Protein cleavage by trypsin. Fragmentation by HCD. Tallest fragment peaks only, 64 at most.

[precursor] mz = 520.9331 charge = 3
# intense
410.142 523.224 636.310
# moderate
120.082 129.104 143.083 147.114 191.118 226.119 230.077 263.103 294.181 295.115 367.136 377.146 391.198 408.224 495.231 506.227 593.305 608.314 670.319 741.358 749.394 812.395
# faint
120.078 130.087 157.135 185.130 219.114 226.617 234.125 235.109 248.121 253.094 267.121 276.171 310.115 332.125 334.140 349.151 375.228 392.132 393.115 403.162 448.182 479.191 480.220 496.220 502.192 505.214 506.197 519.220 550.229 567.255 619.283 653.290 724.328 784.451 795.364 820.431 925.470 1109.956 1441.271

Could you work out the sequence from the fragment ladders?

The 3+ precursor ion, m/z 520.9331, has neutral mass 1559.777 Da.

y ladder (C-terminus first), start = water + proton (19.018):
y1 147.114: +128.096 = K
y2 294.181: +147.067 = F
y3 408.224: +114.043 = N
y5 670.319: +262.095 = tentatively D + F, or M + M, order unknown
y6 741.358: +71.039 = A
y7 812.395: +71.037 = A
y8 925.470: +113.075 = L/I
Subtract the last y ion from the whole peptide (MH+): 635.31 = residues left unassigned

b-ion ladder, read starting at the N-terminus, from a single proton (1.007):
b 295.115: +294.108 = tentatively F + M(+15.99), or M + Y, order unknown
b 410.142: +115.027 = D
b 523.224: +113.082 = L/I
b 636.310: +113.086 = L/I
b 749.394: +113.084 = L/I
b 820.431: +71.037 = A

Combined: {294.108}DLLLAA{262.095}NFK. These steps give only the mass of each gap. Leu and Ile weigh the same, so both are written L.

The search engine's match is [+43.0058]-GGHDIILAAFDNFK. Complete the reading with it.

[+43.0058]-GGH weighs 294.108, for the gap of 294.108.
FD weighs 262.095, for the gap of 262.095.
The whole peptide comes to 1559.773 Da, against 1559.777 measured.

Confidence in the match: high, 99%
Peaks accounted for:
147.11	y1
294.18	y2
408.22	y3
670.32	y5
741.36	y6
812.40	y7
925.47	y8
295.12	b3
410.14	b4
523.22	b5
636.31	b6
749.39	b7
820.43	b8
129.10	y1-H2O
130.09	y1-NH3
276.17	y2-H2O
391.20	y3-NH3
506.23	y4-NH3
653.29	y5-NH3
724.33	y6-NH3
795.36	y7-NH3
392.13	b4-H2O
505.21	b5-H2O
267.12	a3
495.23	a5
608.31	a6
143.08	internal AA
157.14	internal LA-CO
185.13	internal LA
191.12	internal AF-CO
219.11	internal AF
230.08	internal DN
235.11	internal FD-CO
253.09	internal HD
263.10	internal FD
310.12	internal GHD
334.14	internal AFD
377.15	internal FDN
448.18	internal AFDN
120.08	F immonium